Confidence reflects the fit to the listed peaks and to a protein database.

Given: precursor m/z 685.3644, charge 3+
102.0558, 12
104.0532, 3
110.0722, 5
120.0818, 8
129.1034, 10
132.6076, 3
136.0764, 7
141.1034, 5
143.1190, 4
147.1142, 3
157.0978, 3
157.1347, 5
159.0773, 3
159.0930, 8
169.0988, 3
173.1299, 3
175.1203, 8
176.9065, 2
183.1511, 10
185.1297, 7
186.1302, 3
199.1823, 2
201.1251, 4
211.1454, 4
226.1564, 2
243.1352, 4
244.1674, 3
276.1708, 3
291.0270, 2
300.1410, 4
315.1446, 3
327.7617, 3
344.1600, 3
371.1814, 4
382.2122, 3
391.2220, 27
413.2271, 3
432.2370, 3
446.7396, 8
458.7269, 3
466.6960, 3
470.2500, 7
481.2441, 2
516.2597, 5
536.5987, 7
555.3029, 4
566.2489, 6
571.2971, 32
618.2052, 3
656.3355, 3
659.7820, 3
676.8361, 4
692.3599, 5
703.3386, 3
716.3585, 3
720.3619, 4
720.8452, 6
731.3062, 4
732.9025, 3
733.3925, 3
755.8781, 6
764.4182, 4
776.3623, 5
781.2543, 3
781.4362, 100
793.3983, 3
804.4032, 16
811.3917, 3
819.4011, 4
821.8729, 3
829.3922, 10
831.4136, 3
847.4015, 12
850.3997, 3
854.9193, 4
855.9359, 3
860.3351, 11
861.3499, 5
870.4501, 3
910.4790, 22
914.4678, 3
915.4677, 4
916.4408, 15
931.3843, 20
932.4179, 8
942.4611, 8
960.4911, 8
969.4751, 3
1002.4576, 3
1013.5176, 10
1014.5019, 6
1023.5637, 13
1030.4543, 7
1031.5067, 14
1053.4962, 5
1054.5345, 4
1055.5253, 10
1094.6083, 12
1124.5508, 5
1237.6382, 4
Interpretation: VGTGQFADALALEPITGHTR (firm)
PTMs: none; Theoretical neutral mass: 2053.0593 Da; Intensity explained: 55%; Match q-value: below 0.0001; Neutral mass: 2053.071 Da
Labelled peaks:
m/z 102.06: imm E
m/z 110.07: imm H
m/z 120.08: imm F
m/z 129.10: a2
m/z 157.10: b2
m/z 157.13: int. AL-CO
m/z 159.08: int. GT
m/z 175.12: y1
m/z 183.15: int. PI-CO
m/z 185.13: int. AL
m/z 211.15: int. PI
m/z 243.14: int. LE
m/z 276.17: y2
m/z 344.16: int. GTGQ
m/z 382.21: y7-H2O²⁺
m/z 391.22: y7²⁺
m/z 413.23: y3
m/z 446.74: y8-H2O²⁺
m/z 470.25: y4
m/z 571.30: y5
m/z 732.90: y14²⁺
m/z 764.42: y7-NH3
m/z 776.36: b8
m/z 781.44: y7
m/z 819.40: a9
m/z 829.39: b9-H2O
m/z 847.40: b9
m/z 910.48: y8
m/z 942.46: b10-H2O
m/z 960.49: b10
m/z 1013.52: b11-H2O
m/z 1014.50: b11-NH3
m/z 1023.56: y9
m/z 1094.61: y10

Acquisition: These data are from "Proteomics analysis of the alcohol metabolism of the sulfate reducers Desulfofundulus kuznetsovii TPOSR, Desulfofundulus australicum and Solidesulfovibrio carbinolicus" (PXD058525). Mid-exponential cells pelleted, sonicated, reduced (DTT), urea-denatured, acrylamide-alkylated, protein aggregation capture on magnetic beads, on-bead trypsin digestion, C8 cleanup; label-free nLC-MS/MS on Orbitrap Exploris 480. The proteins underwent trypsin digestion. The spectra come from Orbitrap Exploris 480, and fragmentation was by HCD.